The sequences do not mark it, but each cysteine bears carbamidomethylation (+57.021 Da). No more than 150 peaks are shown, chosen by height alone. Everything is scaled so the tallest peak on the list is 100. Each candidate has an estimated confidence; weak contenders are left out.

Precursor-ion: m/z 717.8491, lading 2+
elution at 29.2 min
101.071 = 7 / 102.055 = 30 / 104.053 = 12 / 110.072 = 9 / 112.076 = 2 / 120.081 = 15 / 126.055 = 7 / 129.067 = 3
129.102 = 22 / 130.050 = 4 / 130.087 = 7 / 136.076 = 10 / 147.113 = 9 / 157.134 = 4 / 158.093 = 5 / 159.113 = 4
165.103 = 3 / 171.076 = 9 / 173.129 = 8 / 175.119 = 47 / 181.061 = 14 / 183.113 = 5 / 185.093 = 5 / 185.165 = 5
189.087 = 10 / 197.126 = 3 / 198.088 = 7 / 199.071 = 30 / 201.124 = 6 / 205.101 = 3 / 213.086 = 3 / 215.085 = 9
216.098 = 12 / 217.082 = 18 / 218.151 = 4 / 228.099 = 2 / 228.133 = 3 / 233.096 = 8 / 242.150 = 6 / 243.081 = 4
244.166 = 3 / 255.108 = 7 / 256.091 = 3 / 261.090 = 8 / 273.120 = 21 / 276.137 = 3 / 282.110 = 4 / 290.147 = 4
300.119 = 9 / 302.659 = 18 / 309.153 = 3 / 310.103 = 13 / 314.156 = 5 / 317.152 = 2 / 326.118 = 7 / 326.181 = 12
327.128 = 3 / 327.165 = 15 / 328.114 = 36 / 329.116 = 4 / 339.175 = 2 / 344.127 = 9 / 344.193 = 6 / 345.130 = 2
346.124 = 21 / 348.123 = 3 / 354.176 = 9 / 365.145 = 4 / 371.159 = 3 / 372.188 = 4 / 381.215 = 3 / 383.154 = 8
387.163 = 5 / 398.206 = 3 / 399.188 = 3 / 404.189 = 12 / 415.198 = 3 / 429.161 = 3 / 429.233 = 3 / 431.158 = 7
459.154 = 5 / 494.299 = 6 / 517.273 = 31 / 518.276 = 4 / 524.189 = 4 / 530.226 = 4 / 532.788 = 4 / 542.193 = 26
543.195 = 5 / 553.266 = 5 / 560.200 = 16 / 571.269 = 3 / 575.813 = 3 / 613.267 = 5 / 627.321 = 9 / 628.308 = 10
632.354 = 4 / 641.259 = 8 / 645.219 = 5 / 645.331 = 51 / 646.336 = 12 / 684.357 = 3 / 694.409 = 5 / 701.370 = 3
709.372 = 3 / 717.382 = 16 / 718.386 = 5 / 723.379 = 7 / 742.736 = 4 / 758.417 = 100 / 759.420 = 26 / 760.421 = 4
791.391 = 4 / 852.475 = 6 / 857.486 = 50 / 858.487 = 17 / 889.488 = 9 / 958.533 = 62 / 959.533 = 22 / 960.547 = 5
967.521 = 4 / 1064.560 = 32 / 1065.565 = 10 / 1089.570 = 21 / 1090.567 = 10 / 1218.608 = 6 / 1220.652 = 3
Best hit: ESEMTVIQLNDR - 99%
Mods: none; Chemical formula: C58H99N17O23S; Precursor mass error: +1.1 ppm; Intensity explained: 59%; Bonds covered: 10 of 11; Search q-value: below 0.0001; Protein match: Thyroid hormone receptor interactor 10 (EmuJ_000125900, A0A087VYS2); Taxon: Echinococcus multilocularis; Measured neutral mass: 1433.684 Da; Residues the ladder does not order: E1-S2
Interpreted peaks:
  101.071 imm(Q)
  102.055 a1
  104.053 imm(M)
  158.093 y1-NH3
  173.129 TV-CO internal
  175.119 y1
  183.113 TV-H2O internal
  189.087 a2
  199.071 b2-H2O
  201.124 TV internal
  205.101 MT-CO internal
  215.085 MT-H2O internal
  217.082 b2
  228.133 LN internal
  233.096 MT internal
  242.150 IQ internal
  243.081 EM-H2O internal
  261.090 EM internal
  273.120 y2-NH3
  290.147 y2
  328.114 b3-H2O
  329.116 b3-H2O isotope
  346.124 b3
  348.123 SEM internal
  387.163 y3-NH3
  404.189 y3
  459.154 b4-H2O
  517.273 y4
  518.276 y4 isotope
  560.200 b5-H2O
  627.321 y5-H2O
  628.308 y5-NH3
  645.331 y5
  646.336 y5 isotope
  758.417 y6
  759.420 y6 isotope
  760.421 y6 2nd isotope
  857.486 y7
  858.487 y7 isotope
  958.533 y8
  959.533 y8 isotope
  1089.570 y9
  1090.567 y9 isotope
  1218.608 y10
Likely also present: QSGVPDSASILYAK (2+, m/z 718.38): y1 147.113, b2 216.098, y2 218.151, b4 372.188, y3 381.215, y4 494.299, y6 694.409, y10 1064.560, y12 1220.652

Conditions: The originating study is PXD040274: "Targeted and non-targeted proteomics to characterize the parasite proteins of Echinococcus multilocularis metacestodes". The sample originates from Echinococcus multilocularis. Sample conditions: material: metacestode vesicle tissue; method: nanoLC C18, Q Exactive, data-dependent label-free. The enzyme used for digestion was trypsin. Frag. method: HCD.